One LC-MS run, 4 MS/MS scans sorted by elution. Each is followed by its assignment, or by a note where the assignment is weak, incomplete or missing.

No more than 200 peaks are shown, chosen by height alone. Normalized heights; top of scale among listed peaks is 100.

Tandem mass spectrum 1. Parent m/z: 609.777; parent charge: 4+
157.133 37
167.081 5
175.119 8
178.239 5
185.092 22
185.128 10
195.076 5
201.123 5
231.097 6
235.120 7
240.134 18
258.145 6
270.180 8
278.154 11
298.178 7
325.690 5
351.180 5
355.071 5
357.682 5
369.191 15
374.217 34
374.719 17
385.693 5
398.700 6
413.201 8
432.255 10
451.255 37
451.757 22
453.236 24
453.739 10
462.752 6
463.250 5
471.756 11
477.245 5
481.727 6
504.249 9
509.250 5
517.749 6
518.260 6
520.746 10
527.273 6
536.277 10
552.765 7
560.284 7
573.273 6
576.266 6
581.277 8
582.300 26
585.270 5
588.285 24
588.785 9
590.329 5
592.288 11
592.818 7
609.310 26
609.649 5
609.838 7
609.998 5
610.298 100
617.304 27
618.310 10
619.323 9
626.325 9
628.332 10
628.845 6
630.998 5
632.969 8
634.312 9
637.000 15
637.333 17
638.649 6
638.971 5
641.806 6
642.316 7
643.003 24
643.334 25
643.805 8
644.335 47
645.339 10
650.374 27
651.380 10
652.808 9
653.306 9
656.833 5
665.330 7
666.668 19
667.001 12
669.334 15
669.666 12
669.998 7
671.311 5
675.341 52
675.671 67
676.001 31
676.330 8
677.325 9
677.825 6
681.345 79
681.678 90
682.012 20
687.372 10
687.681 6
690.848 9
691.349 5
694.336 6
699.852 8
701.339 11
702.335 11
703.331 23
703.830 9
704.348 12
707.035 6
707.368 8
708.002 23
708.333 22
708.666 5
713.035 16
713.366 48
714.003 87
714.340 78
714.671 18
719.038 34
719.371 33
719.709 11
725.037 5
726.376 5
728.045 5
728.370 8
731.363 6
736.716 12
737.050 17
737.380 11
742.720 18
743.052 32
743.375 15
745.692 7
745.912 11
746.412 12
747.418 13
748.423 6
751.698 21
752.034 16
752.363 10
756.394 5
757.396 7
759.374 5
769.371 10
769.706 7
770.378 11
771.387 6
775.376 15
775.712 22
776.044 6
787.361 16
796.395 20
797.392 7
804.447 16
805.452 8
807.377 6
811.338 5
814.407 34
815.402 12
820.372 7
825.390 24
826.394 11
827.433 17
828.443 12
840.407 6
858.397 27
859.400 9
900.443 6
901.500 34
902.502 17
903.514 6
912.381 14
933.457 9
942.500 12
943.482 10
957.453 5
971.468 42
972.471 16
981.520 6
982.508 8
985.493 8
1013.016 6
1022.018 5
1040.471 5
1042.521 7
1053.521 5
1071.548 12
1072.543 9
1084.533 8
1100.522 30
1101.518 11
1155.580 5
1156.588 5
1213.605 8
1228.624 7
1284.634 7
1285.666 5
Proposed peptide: APHWTS[Phospho]ASLTEAAAHPHSPEMK
P(correct): 0.45
Alternatives: APHWT[Phospho]SASLTEAAAHPHSPEMK (0.35); APHWTSAS[Phospho]LTEAAAHPHSPEMK (0.10)
Source protein: Microtubule-associated protein 2 (Map2, P20357) | Species: Mus musculus
Fragment ions for the leading candidate: 278.154 -> y2 | 504.249 -> y4 | 825.390 -> y7 | 413.201 -> y7++ | 481.727 -> y8++ | 552.765 -> y10++ | 588.285 -> y11++ | 652.808 -> y12++ | 703.331 -> y13++ | 573.273 -> y5-H2O | 807.377 -> y7-H2O | 643.805 -> y12-H2O++ | 820.372 -> b8-H3PO4 | 933.457 -> b9-H3PO4 | 588.785 -> y11++ iso1 | 653.306 -> y12++ iso1 | 703.830 -> y13++ iso1 | 826.394 -> y7 iso1

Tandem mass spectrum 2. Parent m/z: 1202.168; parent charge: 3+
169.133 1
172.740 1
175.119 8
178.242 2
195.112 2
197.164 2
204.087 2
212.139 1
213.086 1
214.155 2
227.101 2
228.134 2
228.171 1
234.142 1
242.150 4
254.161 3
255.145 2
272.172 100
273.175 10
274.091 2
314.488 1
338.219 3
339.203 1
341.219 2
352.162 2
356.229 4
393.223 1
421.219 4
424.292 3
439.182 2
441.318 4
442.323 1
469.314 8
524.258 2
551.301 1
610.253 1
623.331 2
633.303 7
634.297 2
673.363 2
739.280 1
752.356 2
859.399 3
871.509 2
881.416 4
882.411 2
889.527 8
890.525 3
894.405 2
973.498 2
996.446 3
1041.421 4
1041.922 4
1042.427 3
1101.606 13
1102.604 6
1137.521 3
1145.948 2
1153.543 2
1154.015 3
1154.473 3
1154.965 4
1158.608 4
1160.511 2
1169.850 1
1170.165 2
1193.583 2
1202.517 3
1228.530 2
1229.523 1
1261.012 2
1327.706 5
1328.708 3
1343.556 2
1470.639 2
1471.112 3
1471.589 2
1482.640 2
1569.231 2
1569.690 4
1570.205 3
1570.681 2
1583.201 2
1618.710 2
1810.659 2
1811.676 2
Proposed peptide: KVQIPVSHPDPEPVS[Phospho]DNEDDS[Phospho]YDEEVHDPR
P(correct): 0.98
Modified residues: phosphorylation on S15 and phosphorylation on S21 | Elemental formula: C146H220N40O63P2 | Calculated monoisotopic mass: 3603.4716 Da | Source protein: Tight junction protein 1 (Tjp1, P39447) | Species: Mus musculus
Fragment ions: 175.119 -> y1 | 272.172 -> y2 | 524.258 -> y4 | 623.331 -> y5 | 881.416 -> y7 | 996.446 -> y8 | 228.171 -> b2 | 356.229 -> b3 | 469.314 -> b4 | 889.527 -> b8 | 1101.606 -> b10 | 551.301 -> b10++ | 1327.706 -> b12 | 254.161 -> y2-H2O | 255.145 -> y2-NH3 | 1228.530 -> y10-H3PO4 | 1343.556 -> y11-H3PO4 | 338.219 -> b3-H2O | 339.203 -> b3-NH3 | 871.509 -> b8-H2O | 441.318 -> a4 | 213.086 -> int PD | 214.155 -> int QI-CO | 227.101 -> int PE | 228.134 -> int VQ | 242.150 -> int QI | 341.219 -> int VQI | 352.162 -> int VHD | 421.219 -> int PVSH | 439.182 -> int PDPE | 633.303 -> int PVSHPD | 273.175 -> y2 iso1 | 442.323 -> a4 iso1 | 890.525 -> b8 iso1 | 1102.604 -> b10 iso1 | 1229.523 -> y10-H3PO4 iso1 | 1328.708 -> b12 iso1

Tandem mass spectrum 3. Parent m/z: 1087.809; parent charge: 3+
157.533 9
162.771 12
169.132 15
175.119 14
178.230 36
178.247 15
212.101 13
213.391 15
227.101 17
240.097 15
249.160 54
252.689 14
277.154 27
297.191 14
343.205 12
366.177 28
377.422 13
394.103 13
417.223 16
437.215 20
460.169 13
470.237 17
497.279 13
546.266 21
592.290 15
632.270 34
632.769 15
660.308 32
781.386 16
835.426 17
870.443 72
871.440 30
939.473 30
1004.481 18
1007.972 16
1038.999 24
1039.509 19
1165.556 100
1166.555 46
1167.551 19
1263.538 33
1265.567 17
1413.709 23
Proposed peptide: YIFSPGGLSES[Phospho]PGQLEQQPES[Phospho]PLNENQR
P(correct): 0.55
Alternatives: YIFS[Phospho]PGGLSESPGQLEQQPES[Phospho]PLNENQR (0.30); YIFSPGGLS[Phospho]ESPGQLEQQPES[Phospho]PLNENQR (0.05)
Source protein: Tyrosine-protein kinase receptor TYRO3 (Tyro3, P55144) | Species: Mus musculus
Fragment ions for the leading candidate: 175.119 -> y1 | 417.223 -> y3 | 546.266 -> y4 | 660.308 -> y5 | 870.443 -> y7 | 1263.538 -> y10 | 632.270 -> y10++ | 277.154 -> b2 | 835.426 -> b8 | 939.473 -> y8-H3PO4 | 470.237 -> y8-H3PO4++ | 1165.556 -> y10-H3PO4 | 249.160 -> a2 | 227.101 -> int PE | 394.103 -> int ES[Phospho]P | 632.769 -> y10++ iso1 | 871.440 -> y7 iso1 | 1166.555 -> y10-H3PO4 iso1 | 1167.551 -> y10-H3PO4 iso2

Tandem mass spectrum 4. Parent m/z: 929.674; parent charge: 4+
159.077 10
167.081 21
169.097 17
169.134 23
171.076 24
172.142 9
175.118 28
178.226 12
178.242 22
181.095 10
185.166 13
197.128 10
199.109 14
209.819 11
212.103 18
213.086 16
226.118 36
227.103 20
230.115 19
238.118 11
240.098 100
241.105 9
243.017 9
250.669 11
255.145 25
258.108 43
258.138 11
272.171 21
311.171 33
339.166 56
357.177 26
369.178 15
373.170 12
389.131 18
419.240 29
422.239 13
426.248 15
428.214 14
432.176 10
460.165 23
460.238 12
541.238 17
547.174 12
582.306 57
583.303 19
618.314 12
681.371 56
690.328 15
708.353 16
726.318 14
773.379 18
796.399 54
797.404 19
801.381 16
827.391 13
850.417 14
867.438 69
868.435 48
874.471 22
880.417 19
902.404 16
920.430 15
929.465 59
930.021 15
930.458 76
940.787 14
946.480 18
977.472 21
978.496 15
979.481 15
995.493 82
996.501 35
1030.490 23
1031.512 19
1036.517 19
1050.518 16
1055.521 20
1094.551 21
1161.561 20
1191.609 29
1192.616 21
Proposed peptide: [Acetyl]-AGSVADSDAVVKLDDGHLNNS[Phospho]LGS[Phospho]PVQADVYFPR
P(correct): 0.45
Alternatives: [Acetyl]-AGSVADS[Phospho]DAVVKLDDGHLNNSLGS[Phospho]PVQADVYFPR (0.30); [Acetyl]-AGSVADS[Phospho]DAVVKLDDGHLNNS[Phospho]LGSPVQADVYFPR (0.15)
Source protein: Galectin-related protein (Lgalsl, Q8VED9) | Species: Mus musculus
Fragment ions for the leading candidate: 175.118 -> y1 | 272.171 -> y2 | 419.240 -> y3 | 582.306 -> y4 | 681.371 -> y5 | 796.399 -> y6 | 867.438 -> y7 | 995.493 -> y8 | 1094.551 -> y9 | 1191.609 -> y10 | 171.076 -> b2 | 258.108 -> b3 | 357.177 -> b4 | 428.214 -> b5 | 255.145 -> y2-NH3 | 240.098 -> b3-H2O | 339.166 -> b4-H2O | 230.115 -> a3 | 169.134 -> int PV-CO | 197.128 -> int PV | 373.170 -> int SVAD | 389.131 -> int ADSD | 797.404 -> y6 iso1 | 868.435 -> y7 iso1 | 996.501 -> y8 iso1 | 1192.616 -> y10 iso1

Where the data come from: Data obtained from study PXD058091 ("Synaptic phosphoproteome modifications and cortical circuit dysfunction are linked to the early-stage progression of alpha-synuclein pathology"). The sample originates from Mus musculus. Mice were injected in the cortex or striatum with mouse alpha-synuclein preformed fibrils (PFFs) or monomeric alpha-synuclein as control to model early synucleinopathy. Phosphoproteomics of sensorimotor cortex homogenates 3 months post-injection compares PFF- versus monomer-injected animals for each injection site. Cortex homogenized in ammonium bicarbonate with inhibitors, acetone precipitated, reduced/alkylated (iodoethanol), barocycler trypsin digestion, C18 desalting, PolyMAC phosphopeptide enrichment; nanoLC C18 160-min gradient, Orbitrap Fusion Lumos DDA HCD. Conditions of this sample: strain: C57; material: sensorimotor cortex homogenate; treatment: alpha-synuclein preformed fibrils; time: 3 months post-injection; extract: phosphopeptide enrichment (PolyMAC). For digestion, trypsin was used. Precursors were fragmented using HCD; instrument: Orbitrap Fusion Lumos.